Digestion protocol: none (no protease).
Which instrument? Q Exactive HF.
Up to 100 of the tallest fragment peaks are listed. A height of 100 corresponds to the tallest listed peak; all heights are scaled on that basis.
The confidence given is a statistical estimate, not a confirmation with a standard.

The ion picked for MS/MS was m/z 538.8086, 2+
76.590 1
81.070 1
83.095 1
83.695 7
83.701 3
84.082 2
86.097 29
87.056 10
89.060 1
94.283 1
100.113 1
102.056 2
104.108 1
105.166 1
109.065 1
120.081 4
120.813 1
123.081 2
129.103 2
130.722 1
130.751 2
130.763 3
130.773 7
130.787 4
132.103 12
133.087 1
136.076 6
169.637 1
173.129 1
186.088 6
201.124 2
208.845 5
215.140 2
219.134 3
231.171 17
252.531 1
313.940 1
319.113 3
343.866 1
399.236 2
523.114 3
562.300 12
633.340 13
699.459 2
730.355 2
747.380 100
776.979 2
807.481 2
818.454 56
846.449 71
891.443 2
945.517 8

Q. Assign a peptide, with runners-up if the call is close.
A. RELYANVVL
Match confidence: 99%

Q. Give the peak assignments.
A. 132.103 (y1) | 231.171 (y2) | 399.236 (b3) | 562.300 (b4) | 633.340 (b5) | 747.380 (b6) | 846.449 (b7) | 945.517 (b8) | 730.355 (b6-NH3) | 818.454 (a7) | 186.088 (int(AN)) | 86.097 (imm. L/I) | 87.056 (imm. N) | 102.056 (imm. E) | 136.076 (imm. Y)

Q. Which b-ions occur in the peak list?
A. b3, b4, b5, b6, b7 and b8.

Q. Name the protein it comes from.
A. E3 ubiquitin-protein ligase UHRF1 (UHRF1, Q96T88), residues 253 to 261.